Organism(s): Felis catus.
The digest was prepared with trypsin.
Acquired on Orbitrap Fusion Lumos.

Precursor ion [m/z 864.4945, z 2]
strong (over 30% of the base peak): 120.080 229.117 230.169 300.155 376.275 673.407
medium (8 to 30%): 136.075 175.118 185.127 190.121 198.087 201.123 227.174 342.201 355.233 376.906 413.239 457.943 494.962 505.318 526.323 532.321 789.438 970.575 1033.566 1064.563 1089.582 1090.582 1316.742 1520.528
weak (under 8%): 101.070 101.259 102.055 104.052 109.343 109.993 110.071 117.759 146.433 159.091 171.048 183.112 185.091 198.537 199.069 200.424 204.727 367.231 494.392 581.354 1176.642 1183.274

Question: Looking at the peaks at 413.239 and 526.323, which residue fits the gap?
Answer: The residue matching the gap of 113.084 is leucine or isoleucine (L/I), residue mass 113.084.

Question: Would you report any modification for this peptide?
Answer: Yes, it has a TMT 6/10/11-plex tag on K14.

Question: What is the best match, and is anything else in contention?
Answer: DLAILLGMLDPAEK[+229.1629]
Conf.: 99%
Competing matches: none

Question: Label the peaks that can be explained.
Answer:
mz,ion
376.275,y1
505.318,y2
673.407,y4
1089.582,y8
229.117,b2
300.155,b3
413.239,b4
526.323,b5
201.123,a2
185.127,internal LA
227.174,internal IL
102.055,imm(E)
104.052,imm(M)
230.169,intact tag